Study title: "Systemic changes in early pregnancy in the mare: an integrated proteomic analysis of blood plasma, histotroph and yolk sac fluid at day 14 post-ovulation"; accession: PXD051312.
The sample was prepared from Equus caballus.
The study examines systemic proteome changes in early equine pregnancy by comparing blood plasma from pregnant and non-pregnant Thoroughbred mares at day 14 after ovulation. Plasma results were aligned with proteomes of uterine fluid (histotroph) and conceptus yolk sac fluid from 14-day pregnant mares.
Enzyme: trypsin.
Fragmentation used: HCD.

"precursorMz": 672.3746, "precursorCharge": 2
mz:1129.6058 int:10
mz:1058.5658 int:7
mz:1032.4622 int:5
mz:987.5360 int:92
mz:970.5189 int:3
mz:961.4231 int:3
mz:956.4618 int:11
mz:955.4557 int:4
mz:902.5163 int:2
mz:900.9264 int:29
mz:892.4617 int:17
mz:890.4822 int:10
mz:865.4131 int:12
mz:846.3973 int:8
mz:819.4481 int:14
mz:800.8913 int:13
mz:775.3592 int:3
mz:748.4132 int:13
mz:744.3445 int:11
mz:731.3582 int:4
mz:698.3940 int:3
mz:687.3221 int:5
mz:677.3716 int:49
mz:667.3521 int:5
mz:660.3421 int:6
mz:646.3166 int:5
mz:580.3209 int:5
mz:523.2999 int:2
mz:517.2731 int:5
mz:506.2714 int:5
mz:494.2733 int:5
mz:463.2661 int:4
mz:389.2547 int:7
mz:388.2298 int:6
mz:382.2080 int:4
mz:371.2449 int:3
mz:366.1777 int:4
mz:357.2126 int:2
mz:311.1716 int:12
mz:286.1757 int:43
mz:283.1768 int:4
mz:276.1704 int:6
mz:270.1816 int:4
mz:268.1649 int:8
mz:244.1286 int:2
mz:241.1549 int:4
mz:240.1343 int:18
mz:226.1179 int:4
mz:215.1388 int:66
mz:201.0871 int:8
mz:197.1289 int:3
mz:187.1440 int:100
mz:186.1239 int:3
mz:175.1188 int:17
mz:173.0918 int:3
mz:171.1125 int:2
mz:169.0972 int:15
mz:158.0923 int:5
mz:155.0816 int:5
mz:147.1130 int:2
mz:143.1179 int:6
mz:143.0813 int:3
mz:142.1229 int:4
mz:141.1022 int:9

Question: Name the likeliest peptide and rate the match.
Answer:
- TLAAPAAAPGPPGPR: 0.99

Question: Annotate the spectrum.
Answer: 187.1440: a2 | 987.5360: y11 | 215.1388: b2 | 677.3716: y7 | 286.1757: b3 | 240.1343: AAP internal | 175.1188: y1 | 169.0972: AP internal | 819.4481: y9 | 748.4132: y8 | 311.1716: AAPA internal | 890.4822: y10 | 1129.6058: y13 | 141.1022: AP-CO internal | 268.1649: b3-H2O | 1058.5658: y12 | 660.3421: y7-NH3 | 494.2733: y11 2+ | 506.2714: y5-NH3 | 580.3209: y6 | 155.0816: PG internal | 158.0923: y1-NH3 | 226.1179: APG internal | 970.5189: y11-NH3 | 197.1289: b2-H2O | 143.0813: AA internal | 357.2126: b4 | 523.2999: y5
Likely co-fragmented peptide: TLAEINANRADAEEEAAAR (3+), giving 388.2298: y4 | 517.2731: y5 | 646.3166: y6 | 775.3592: y7 | 846.3973: y8 | 961.4231: y9 | 1032.4622: y10